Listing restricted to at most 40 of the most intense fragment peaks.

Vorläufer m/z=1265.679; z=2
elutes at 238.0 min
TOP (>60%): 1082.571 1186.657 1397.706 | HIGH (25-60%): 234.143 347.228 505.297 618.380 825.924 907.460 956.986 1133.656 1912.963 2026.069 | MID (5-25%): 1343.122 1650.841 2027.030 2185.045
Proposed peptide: VQEVIDRLEWEGPVYVISAISK
Posterior probability: 90%
PTMs: none
Elemental formula: C116H184N28O35
Monoisotopic mass: 2529.3479 Da
Explained intensity: 81%
Bond coverage: 8 of 21
Source protein: GTPase Obg (obg, Q88Q08)
Position in protein: 297-318
Protein's organism: Pseudomonas putida
Observed mass: 2529.343 Da
Peak labels:
mz,ion
1397.706,b11+
1082.571,b9+
505.297,y5+
2026.069,b17+
907.460,b15++
956.986,b16++
1912.963,b16+
825.924,b14++
1133.656,y11+
347.228,y3+
618.380,y6+
234.143,y2+
1650.841,b14+

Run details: Organism of origin: Pseudomonas putida KT2440. Sample conditions: strain: PaW85 (KT2440 isogenic); material: whole cells; genotype: wild type; medium: M9 glucose + casamino acids; time: mid-log phase. Digestion protease: trypsin. Mass spectrometer: LTQ Orbitrap XL.